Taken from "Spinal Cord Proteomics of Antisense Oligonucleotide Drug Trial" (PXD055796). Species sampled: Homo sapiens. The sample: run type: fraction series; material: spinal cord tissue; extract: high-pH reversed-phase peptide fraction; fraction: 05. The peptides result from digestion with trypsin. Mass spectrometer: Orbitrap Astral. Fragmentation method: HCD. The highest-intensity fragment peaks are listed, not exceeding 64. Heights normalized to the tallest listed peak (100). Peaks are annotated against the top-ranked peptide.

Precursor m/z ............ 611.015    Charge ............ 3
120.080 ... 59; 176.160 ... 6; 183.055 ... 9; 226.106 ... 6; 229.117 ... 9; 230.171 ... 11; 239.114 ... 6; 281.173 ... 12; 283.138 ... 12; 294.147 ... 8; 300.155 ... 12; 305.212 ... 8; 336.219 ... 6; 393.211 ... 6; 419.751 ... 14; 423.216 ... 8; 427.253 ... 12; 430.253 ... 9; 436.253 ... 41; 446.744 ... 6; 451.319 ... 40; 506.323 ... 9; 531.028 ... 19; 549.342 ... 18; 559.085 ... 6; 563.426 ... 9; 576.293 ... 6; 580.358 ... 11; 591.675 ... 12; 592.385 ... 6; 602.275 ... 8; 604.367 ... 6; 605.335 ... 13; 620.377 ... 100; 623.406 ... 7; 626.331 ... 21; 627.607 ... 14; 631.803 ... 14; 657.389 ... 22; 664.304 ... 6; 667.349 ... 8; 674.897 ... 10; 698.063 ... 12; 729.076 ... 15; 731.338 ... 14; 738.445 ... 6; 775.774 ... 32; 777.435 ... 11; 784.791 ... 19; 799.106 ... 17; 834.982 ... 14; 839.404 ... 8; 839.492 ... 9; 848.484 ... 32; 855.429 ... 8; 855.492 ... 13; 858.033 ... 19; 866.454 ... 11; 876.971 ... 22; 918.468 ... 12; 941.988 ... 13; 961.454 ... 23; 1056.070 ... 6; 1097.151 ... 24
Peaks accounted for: 120.080 -> immonium F, 300.155 -> int ALD, 305.212 -> cleaved tag, 436.253 -> b1, 451.319 -> y1, 549.342 -> b2, 580.358 -> y2, 592.385 -> a3, 605.335 -> precursor-NH3³⁺, 620.377 -> b3, 848.484 -> b5, 855.492 -> y4
Matches:
#1 [TMTpro]-MLALDQFQEK[TMTpro], 0.99
Matched intensity: 36%
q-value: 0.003
Taxon: Homo sapiens
Order not shown by the fragments: L4-D5, F7-Q8